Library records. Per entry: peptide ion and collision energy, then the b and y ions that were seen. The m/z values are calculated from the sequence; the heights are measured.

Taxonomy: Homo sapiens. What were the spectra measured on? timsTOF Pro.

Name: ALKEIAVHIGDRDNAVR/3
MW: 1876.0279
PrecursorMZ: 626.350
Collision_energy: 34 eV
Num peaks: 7
442.266 46 b4
626.331 65 y11^2
661.850 67 y12^2
718.392 100 y13^2
730.395 38 y6
782.913 21 y14^2
846.961 41 y15^2

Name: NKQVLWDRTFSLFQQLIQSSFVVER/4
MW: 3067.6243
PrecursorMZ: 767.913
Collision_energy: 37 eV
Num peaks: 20
304.162 65 y2
371.204 73 b3
403.230 71 y3
470.272 43 b4
476.248 71 y8^2
502.298 73 y4
589.332 30 y10^2
649.367 81 y5
736.399 49 y6
744.902 100 b12^2
769.436 69 b6
818.436 56 b13^2
823.431 62 y7
882.465 48 b14^2
946.494 79 b15^2
951.489 36 y8
964.517 28 y16^2
1003.036 59 b16^2
1064.573 77 y9
1177.658 52 y10

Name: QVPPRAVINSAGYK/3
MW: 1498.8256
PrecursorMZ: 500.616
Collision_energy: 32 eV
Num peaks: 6
228.134 94 b2
438.235 91 y4
525.267 82 y5
588.330 88 y11^2
639.310 100 y6
752.394 96 y7

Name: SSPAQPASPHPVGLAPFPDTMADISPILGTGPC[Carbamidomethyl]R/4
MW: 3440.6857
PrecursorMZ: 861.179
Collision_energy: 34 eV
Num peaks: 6
927.463 46 b19^2
974.469 51 y18^2
1058.514 78 y20^2
1079.025 100 b22^2
1193.081 84 b24^2
1193.101 73 y23^2

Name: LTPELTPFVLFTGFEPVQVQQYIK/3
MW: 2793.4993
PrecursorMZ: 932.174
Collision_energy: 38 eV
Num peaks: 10
441.234 53 b4
551.319 90 y4
551.816 100 y9^2
655.366 50 b6
679.377 33 y5
998.556 31 b9
1102.625 50 y9
1111.640 8 b10
1231.668 7 y10
1290.691 67 y22^2

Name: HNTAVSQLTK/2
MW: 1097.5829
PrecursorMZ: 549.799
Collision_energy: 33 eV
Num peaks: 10
424.194 100 b4
489.303 63 y4
523.262 7 b5
576.335 50 y5
610.294 64 b6
738.353 67 b7
746.441 77 y7
847.488 64 y8
952.485 49 b9
961.531 64 y9

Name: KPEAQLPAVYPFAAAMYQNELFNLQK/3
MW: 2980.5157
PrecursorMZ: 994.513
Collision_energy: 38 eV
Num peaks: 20
388.255 17 y3
502.298 63 y4
648.833 49 y10^2
649.367 73 y5
667.377 45 b6
671.364 58 b12^2
706.882 60 b13^2
777.919 46 b15^2
835.467 21 b8
891.493 33 y7
934.536 24 b9
942.969 73 y16^2
989.001 50 b18^2
1005.536 30 y8
1097.599 64 b10
1110.543 55 b20^2
1133.595 40 y9
1167.085 100 b21^2
1240.620 72 b22^2
1297.641 17 b23^2

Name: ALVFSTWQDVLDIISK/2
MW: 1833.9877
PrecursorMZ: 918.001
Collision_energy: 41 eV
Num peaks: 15
284.197 35 b3
347.229 91 y3
431.265 90 b4
460.313 81 y4
575.340 46 y5
619.345 100 b6
688.424 83 y6
787.492 59 y7
902.519 63 y8
1030.578 35 y9
1147.578 8 b10
1216.657 29 y10
1317.705 38 y11
1404.737 19 y12
1551.805 46 y13

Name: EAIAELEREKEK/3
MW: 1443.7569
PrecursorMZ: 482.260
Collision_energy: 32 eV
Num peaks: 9
276.155 100 y2
404.250 69 y3
530.785 94 y8^2
566.304 93 y9^2
689.394 49 y5
818.437 44 y6
931.521 47 y7
1060.563 47 y8
1131.600 60 y9

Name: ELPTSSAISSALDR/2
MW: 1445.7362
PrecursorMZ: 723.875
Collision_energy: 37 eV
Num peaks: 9
474.267 89 y4
561.299 42 y5
648.331 57 y6
761.415 66 y7
832.452 37 y8
919.484 100 y9
1006.516 75 y10
1107.564 23 y11
1204.617 32 y12

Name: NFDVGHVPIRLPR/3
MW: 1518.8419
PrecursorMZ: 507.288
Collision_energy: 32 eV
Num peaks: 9
377.146 23 b3
385.185 15 b7^2
385.256 31 y3
425.785 25 y7^2
522.825 32 y9^2
572.359 100 y10^2
629.873 53 y11^2
703.407 13 y12^2
751.494 22 y6

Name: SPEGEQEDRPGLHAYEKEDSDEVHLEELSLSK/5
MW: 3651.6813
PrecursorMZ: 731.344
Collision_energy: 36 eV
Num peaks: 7
434.261 100 y4
716.826 69 b13^2
757.300 38 b7
865.410 7 y15^2
872.327 19 b8
918.514 13 y8
1055.573 53 y9

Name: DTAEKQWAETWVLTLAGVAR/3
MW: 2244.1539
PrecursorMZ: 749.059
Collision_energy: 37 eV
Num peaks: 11
402.246 77 y4
430.201 80 b7^2
473.283 76 y5
530.241 98 b9^2
580.765 50 b10^2
586.367 100 y6
687.415 46 y7
800.499 70 y8
830.404 56 b14^2
859.394 62 b7
899.567 79 y9

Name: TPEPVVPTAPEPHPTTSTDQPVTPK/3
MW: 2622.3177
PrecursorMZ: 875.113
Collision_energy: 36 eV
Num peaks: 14
328.150 58 b3
524.271 53 b5
623.340 75 b6
636.328 87 y12^2
669.393 27 y6
676.846 73 b13^2
753.383 96 y14^2
784.420 73 y7
821.440 55 b8
972.500 59 y9
1001.000 100 y19^2
1118.573 37 b11
1140.063 83 b22^2
1148.595 61 y22^2